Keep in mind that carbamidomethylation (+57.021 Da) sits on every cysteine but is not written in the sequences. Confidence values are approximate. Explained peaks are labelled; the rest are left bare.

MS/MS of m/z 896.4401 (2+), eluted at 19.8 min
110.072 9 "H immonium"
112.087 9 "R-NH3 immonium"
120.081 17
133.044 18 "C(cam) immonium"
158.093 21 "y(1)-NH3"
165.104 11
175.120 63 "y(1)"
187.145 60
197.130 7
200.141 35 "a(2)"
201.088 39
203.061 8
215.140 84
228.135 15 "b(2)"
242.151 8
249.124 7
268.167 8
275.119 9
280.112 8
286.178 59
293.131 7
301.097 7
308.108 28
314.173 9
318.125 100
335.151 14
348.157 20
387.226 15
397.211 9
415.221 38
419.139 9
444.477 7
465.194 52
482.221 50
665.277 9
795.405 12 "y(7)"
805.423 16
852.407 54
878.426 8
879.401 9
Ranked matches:
1) NLINCNMHSMTSLTR (60%)
2) anything else (40%)
Precursor neutral mass: 1790.866 Da

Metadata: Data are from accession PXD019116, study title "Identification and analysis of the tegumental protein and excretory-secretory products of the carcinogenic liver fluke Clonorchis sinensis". Organisms in this study: Rattus norvegicus and Clonorchis sinensis. Experimental condition: time: adult stage. The peptides result from digestion with trypsin. What were the spectra measured on? LTQ Orbitrap Elite.